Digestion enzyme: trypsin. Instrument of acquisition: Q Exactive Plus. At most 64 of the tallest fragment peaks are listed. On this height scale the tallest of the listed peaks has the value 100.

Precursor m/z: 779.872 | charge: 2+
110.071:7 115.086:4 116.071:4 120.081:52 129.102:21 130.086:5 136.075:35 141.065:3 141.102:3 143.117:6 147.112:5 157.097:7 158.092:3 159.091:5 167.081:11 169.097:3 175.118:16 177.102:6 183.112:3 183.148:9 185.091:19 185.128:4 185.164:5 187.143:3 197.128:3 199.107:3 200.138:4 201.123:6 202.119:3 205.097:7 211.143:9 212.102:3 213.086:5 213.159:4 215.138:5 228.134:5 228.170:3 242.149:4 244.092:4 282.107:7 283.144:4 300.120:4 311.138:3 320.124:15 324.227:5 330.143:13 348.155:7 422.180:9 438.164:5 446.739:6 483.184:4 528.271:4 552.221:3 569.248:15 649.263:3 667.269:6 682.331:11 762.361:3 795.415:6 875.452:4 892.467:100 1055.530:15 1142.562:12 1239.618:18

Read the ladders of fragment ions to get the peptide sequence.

The 2+ precursor ion, m/z 779.872, has neutral mass 1557.729 Da.

Reading from the C-terminal end, the y series starts at water plus a proton (19.018):
y1 175.118: +156.100 = R
y3 422.180: +247.062 = tentatively C(+57.02) + S, order unknown
y4 569.248: +147.068 = F
y5 682.331: +113.083 = L/I
y6 795.415: +113.084 = L/I
y7 892.467: +97.052 = P
y8 1055.530: +163.063 = Y
y9 1142.562: +87.032 = S
y10 1239.618: +97.056 = P
Gap between the last y ion and the whole peptide (MH+): 319.12 = a gap that this step does not resolve

b-ion series, N-terminus onward, starting at 1.007 (a proton):
b2 205.097: +204.090 = tentatively F + G, order unknown
b3 320.124: +115.027 = D
b 667.269: +347.145 = a gap that this step does not resolve

What the steps support is {204.090}DPSYPLLF{247.062}R; they leave the rest open. Mass does not tell L from I, so L stands for either.

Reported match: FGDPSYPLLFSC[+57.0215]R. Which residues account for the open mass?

204.090: FG, 204.090 by calculation
247.062: SC[+57.0215], 247.063 by calculation
Whole peptide: calculated 1557.729 Da, measured 1557.729.

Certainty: 99%
Peaks accounted for: 120.08 Imm-F; 136.08 Imm-Y; 157.10 int(PS-CO); 158.09 y(1)-NH3; 167.08 int(PS-H2O); 175.12 y(1); 177.10 a(2); 183.15 int(PL-CO); 185.09 int(PS); 205.10 b(2); 211.14 int(PL); 213.09 int(DP); 282.11 int(DPS-H2O); 300.12 int(DPS); 320.12 b(3); 324.23 int(PLL); 330.14 int(PSY-H2O); 348.16 int(PSY); 422.18 y(3); 446.74 y(7)^2; 528.27 y(8)^2; 552.22 y(4)-NH3; 569.25 y(4); 649.26 b(6)-H2O; 667.27 b(6); 682.33 y(5); 795.42 y(6); 892.47 y(7); 1055.53 y(8); 1142.56 y(9); 1239.62 y(10)